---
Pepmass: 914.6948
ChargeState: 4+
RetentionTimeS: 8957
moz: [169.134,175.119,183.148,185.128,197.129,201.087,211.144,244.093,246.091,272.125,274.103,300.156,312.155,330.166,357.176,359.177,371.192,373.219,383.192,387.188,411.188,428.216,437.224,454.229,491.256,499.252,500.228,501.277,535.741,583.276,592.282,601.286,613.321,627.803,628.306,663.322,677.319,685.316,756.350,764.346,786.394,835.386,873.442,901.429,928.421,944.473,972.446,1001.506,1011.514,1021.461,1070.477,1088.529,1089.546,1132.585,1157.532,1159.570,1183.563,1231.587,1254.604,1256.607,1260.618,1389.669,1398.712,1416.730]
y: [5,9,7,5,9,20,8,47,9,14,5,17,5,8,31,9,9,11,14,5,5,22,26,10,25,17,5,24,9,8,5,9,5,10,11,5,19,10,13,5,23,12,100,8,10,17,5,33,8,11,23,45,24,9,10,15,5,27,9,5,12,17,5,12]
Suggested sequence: DQLAAGEGDAAALAAELSEIAAEVETASGAPVADSAASR - good, 90%
Mods: none
Elemental formula: C151H247N43O62
Theoretical neutral mass: 3654.7497 Da
Precursor mass error: +0.1 ppm
Bonds covered: 18 of 38
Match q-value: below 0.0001
Precursor neutral mass: 3654.750 Da
Residues whose order the peaks leave open: D1-Q2, G6-E7, G8-A12, A15-V24, P31-V32, A33-D34, S35-S38
Fragment ions:
- 175.119: y1
- 491.256: y5
- 677.319: y7
- 873.442: y9
- 437.224: y9^2
- 944.473: y10
- 1001.506: y11
- 1088.529: y12
- 1159.570: y13
- 1260.618: y14
- 1389.669: y15
- 244.093: b2
- 357.176: b3
- 428.216: b4
- 499.252: b5
- 685.316: b7
- 1070.477: b12
- 1183.563: b13
- 1254.604: b14
- 411.188: b4-NH3
- 169.134: int(PV-CO)
- 185.128: int(LA)
- 197.129: int(PV)
- 201.087: int(AE)
- 272.125: int(AAE)
- 274.103: int(ADS)
- 300.156: int(AEV)
- 312.155: int(ELS-H2O)
- 330.166: int(ELS)
- 371.192: int(AAEV)
- 383.192: int(PVAD)
Another precursor seems to contribute: NMITGAAQMDGAILVVNAADGPMPQTR (3+, m/z 914.79): b2 246.091, b3 359.177, y4 501.277, y7 786.394, y11 1157.532, y12 1256.607

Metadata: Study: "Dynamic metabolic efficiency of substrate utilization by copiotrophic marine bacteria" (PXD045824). The study covers Alteromonas macleodii and Ruegeria pomeroyi DSS-3. Experimental condition: strain: DSS-3; material: cells; medium: acetate. Protein digestion was performed with trypsin. Acquisition instrument: Orbitrap Fusion.